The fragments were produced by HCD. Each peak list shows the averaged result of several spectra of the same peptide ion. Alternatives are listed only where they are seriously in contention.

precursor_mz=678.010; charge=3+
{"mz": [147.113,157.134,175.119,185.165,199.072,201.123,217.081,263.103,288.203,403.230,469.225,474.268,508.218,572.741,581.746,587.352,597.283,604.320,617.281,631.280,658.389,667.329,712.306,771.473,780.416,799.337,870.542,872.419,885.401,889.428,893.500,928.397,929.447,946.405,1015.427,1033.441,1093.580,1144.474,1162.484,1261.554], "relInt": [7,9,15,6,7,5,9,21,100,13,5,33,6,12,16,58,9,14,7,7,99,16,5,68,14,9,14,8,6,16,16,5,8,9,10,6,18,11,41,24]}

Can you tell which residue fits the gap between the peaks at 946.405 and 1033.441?
Gap 87.036: serine (S), residue mass 87.032.

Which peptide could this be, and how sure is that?
- MSLHQN(+0.98)SFSEVLALADIR (99%)

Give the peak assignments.
288.203 y2; 658.389 y6; 771.473 y7; 587.352 y5; 1162.484 b10; 474.268 y4; 1261.554 b11; 581.746 b10++; 175.119 y1; 870.542 y8; 403.230 y3; 572.741 b10-H2O++; 1144.474 b10-H2O; 1015.427 b9-H2O; 597.283 b5; 946.405 b8; 217.081 internal SE; 799.337 b7; 631.280 b11++; 199.072 internal SE-H2O; 1033.441 b9; 508.218 b9-H2O++; 201.123 internal SL; 928.397 b8-H2O; 712.306 b6; 469.225 b4

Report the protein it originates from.
Hydrogenase 1 maturation protease (hyaD, P19930), residues 93 to 110.

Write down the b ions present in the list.
b4, b5, b6, b7, b8, b9, b10 and b11.

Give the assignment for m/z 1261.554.
m/z 1261.554, ion b11, the first 11 residues (MSLHQNSFSEV), charge 1+.

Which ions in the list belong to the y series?
y1, y2, y3, y4, y5, y6, y7 and y8.